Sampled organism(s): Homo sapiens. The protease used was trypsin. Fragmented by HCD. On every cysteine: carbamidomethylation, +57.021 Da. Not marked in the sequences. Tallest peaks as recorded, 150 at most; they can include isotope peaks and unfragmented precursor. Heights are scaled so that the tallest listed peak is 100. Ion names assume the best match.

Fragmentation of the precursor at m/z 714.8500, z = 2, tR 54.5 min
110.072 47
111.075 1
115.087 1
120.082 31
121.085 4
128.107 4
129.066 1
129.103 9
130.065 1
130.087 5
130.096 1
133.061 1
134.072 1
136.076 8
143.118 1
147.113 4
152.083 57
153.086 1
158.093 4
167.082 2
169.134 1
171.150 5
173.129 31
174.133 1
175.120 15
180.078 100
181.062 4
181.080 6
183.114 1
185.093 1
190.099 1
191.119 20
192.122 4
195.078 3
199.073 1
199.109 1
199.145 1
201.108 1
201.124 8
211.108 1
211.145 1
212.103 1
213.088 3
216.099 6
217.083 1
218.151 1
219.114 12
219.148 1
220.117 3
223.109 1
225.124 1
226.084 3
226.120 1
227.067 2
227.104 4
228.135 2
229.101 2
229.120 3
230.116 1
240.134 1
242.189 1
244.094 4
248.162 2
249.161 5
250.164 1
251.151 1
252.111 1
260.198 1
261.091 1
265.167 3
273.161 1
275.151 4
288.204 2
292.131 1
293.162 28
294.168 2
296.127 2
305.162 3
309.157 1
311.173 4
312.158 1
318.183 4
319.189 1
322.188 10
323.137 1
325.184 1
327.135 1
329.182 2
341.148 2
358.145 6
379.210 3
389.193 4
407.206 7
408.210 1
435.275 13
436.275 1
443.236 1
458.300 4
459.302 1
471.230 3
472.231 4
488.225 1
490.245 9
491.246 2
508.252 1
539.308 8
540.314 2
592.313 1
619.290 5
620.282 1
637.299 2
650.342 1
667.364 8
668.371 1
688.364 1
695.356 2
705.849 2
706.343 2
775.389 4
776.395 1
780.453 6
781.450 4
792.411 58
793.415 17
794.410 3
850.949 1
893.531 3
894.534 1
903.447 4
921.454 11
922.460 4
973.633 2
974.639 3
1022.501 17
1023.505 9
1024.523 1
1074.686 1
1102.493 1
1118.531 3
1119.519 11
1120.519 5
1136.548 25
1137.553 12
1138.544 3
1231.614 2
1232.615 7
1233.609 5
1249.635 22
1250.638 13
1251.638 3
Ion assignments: [(110.07, "Imm-H"), (111.08, "Imm-H 13C"), (120.08, "Imm-F"), (121.09, "Imm-F 13C"), (152.08, "a1"), (153.09, "a1 13C"), (158.09, "y1-NH3"), (175.12, "y1"), (180.08, "b1"), (181.08, "b1 13C"), (199.11, "internal EP-CO"), (201.11, "internal PM-CO"), (216.10, "internal NT"), (227.10, "internal EP"), (228.14, "internal LN"), (229.10, "internal PM"), (261.09, "internal ME"), (265.17, "a2"), (275.15, "b2-H2O"), (293.16, "b2"), (294.17, "b2 13C"), (305.16, "y2-NH3"), (311.17, "internal LNT-H2O"), (322.19, "y2"), (329.18, "internal LNT"), (358.15, "internal EPM"), (379.21, "a3"), (389.19, "b3-H2O"), (407.21, "b3"), (408.21, "b3 13C"), (435.28, "y3"), (436.28, "y3 13C"), (471.23, "internal PMEI"), (490.25, "b4-H2O"), (491.25, "b4-H2O 13C"), (508.25, "b4"), (619.29, "b5-H2O"), (637.30, "b5"), (695.36, "y5"), (705.85, "precursor-H2O^2"), (706.34, "precursor-NH3^2"), (775.39, "y6-NH3"), (776.40, "y6-NH3 13C"), (792.41, "y6"), (793.42, "y6 13C"), (903.45, "y7-H2O"), (921.45, "y7"), (922.46, "y7 13C"), (1022.50, "y8"), (1023.51, "y8 13C"), (1118.53, "y9-H2O"), (1119.52, "y9-NH3"), (1120.52, "y9-NH3 13C"), (1136.55, "y9"), (1137.55, "y9 13C"), (1231.61, "y10-H2O"), (1232.62, "y10-NH3"), (1233.61, "y10-NH3 13C"), (1249.64, "y10"), (1250.64, "y10 13C"), (1251.64, "y10 13C2")]
Possible peptides:
  [Acetyl]-HLNTEPMEIFR, 0.90
Modified residues: acetylation on the N-terminus | Elemental formula: C63H97N17O19S | Monoisotopic mass: 1427.6867 Da | Precursor mass error: -0.9 ppm | Explained intensity: 71% | Bonds covered: 9 of 10 | Measured neutral mass: 1427.685 Da | Order not fixed by the main ion series: M7-E8